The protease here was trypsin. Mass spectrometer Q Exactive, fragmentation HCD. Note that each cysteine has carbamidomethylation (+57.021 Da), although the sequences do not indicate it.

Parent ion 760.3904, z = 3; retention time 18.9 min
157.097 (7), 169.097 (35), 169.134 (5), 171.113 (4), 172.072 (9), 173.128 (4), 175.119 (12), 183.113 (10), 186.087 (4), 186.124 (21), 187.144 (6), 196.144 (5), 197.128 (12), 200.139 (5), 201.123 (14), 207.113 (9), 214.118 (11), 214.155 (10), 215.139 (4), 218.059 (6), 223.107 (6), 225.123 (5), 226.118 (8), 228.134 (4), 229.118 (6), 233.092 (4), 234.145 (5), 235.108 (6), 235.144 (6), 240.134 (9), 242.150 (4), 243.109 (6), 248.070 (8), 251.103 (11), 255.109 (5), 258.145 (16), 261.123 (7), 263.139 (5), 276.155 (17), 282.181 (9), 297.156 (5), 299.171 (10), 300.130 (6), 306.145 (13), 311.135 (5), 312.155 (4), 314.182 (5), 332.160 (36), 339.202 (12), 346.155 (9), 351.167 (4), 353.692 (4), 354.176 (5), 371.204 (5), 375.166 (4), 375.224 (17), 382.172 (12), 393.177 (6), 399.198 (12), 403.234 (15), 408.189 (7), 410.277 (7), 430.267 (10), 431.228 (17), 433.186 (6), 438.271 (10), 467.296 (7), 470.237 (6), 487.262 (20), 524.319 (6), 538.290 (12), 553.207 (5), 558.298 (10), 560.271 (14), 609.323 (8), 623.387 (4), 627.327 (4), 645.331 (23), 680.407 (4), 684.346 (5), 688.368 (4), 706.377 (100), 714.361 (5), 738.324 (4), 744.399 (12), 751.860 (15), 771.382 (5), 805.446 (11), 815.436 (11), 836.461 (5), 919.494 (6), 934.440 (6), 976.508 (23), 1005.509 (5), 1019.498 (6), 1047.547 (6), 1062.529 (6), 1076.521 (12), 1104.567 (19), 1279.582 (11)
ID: AAYSCGKPALGVGAGNVPAYVEK
Conf.: 0.99
Runners-up: none
Chemical formula: C101H159N27O31S; Share of listed intensity explained: 45%; Precursor neutral mass: 2278.149 Da
What each peak is:
ion	m/z
y2	276.155
y3	375.224
y4	538.290
y5	609.323
y6	706.377
y6^2	353.692
y7	805.446
y8	919.494
y9	976.508
y10	1047.547
y11	1104.567
b3	306.145
b4	393.177
b5	553.207
b7	738.324
b10	1019.498
b11	1076.521
y2-H2O	258.145
y6-H2O	688.368
b4-H2O	375.166
internal-GAG	186.087
internal-GVG	214.118
internal-VGA	228.134
internal-ALG	242.150
internal-AGN	243.109
internal-PAL	282.181
internal-GAGN	300.130
internal-PAY	332.160
internal-PALG	339.202
internal-CGK	346.155
internal-KPAL	410.277
internal-VPAY	431.228
internal-SCGK	433.186
internal-PALGV	438.271
internal-PAYVE	560.271